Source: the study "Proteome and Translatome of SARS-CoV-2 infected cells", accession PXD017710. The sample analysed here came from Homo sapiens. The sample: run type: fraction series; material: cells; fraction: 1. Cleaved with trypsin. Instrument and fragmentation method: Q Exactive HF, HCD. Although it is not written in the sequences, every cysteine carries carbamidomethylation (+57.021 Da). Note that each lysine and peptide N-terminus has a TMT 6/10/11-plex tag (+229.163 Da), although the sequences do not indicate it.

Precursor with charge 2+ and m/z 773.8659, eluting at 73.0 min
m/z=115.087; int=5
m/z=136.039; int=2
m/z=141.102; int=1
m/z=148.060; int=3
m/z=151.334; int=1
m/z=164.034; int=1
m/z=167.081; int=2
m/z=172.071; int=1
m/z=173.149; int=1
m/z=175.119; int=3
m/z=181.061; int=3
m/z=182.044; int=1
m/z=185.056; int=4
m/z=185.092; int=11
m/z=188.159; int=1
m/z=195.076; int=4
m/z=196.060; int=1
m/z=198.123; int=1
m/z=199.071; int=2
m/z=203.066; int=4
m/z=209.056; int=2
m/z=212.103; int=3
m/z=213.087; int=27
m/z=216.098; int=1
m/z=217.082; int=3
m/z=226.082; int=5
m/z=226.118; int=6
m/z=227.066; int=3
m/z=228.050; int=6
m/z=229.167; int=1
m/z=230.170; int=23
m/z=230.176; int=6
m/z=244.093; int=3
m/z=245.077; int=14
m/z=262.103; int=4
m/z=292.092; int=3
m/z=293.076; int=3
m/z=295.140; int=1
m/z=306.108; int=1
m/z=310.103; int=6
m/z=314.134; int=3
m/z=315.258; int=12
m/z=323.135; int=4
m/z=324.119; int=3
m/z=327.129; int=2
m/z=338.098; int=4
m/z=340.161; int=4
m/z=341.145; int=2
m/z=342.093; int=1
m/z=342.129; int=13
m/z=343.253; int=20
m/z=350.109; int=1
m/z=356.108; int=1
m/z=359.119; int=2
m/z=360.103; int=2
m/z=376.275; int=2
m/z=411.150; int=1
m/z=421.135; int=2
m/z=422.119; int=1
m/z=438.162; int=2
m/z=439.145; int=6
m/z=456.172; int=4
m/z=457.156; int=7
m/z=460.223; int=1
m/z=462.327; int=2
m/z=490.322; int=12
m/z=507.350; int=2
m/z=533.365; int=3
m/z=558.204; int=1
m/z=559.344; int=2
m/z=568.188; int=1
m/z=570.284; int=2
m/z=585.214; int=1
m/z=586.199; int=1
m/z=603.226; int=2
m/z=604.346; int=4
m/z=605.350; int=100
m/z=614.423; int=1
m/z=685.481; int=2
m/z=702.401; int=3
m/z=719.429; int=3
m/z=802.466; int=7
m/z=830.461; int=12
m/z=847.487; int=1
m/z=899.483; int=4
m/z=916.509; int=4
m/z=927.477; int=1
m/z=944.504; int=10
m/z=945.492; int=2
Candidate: IFDPQNPDENE (prob. 98%)
Modified residues: only the fixed ones
Calculated monoisotopic mass: 1545.7150 Da
Error: +1.4 ppm
Explained intensity: 68%
Cleavages seen: 8 of 10
Neutral mass: 1545.717 Da
Fragment ions: b3 605.350 | int. DP 213.087 | tag ion 230.170 | b1 343.253 | y2-NH3 245.077 | int. PDE 342.129 | b2 490.322 | a1 315.258 | b5 830.461 | int. DP-CO 185.092 | b6 944.504 | a5 802.466 | int. PQ 226.118 | a6 916.509 | int. PQN 340.161 | y2 262.103 | int. NPDE 456.172 | y1 148.060 | int. PDE-H2O 324.119 | b4 702.401 | y2-H2O 244.093 | int. NP 212.103 | y5 603.226 | a2 462.327 | int. DPQ 341.145 | int. DEN 359.119 | int. NPD 327.129 | b6-NH3 927.477 | y5-NH3 586.199 | y5-H2O 585.214 | int. PQ-CO 198.123